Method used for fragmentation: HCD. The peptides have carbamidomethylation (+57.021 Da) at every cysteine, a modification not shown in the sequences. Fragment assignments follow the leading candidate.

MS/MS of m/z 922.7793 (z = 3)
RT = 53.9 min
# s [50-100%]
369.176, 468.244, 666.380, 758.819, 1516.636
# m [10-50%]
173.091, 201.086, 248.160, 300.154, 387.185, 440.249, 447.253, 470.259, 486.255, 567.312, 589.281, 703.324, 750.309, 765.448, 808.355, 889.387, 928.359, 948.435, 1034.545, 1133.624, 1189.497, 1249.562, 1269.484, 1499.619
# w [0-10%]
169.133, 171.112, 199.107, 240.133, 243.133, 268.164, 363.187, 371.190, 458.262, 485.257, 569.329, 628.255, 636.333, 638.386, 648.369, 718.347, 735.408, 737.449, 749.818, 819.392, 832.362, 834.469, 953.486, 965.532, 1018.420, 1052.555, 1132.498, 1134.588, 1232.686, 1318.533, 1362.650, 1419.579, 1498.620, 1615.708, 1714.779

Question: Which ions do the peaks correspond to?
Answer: 248.160 y2 +TK; 363.187 y3 +D; 589.281 y5 +PE; 703.324 y6 +N; 832.362 y7 +E; 889.387 y8 +G; 1018.420 y9 +E; 1189.497 y11 +GN; 1318.533 y12 +E; 1419.579 y13 +T; 1516.636 y14 +P; 758.819 y14++; 1615.708 y15 +V; 808.355 y15++; 1714.779 y16 +V; 201.086 b2 +AE; 300.154 b3 +V; 387.185 b4 +S; 486.255 b5 +V; 953.486 b10; 1052.555 b11 +V; 1498.620 y14-H2O; 1499.619 y14-NH3; 749.818 y14-H2O++; 750.309 y14-NH3++; 948.435 y18-NH3++; 369.176 b4-H2O; 468.244 b5-H2O; 1034.545 b11-H2O; 1133.624 b12-H2O; 1232.686 b13-H2O; 173.091 a2; 458.262 a5; 171.112 int PT-CO; 199.107 int PT; 371.190 int VGDV; 567.312 int PVGDVV; 628.255 int PTEGNE

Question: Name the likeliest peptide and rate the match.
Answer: {"AEVSVPVGDVVVVPTEGNEGENPEDTK": 0.99}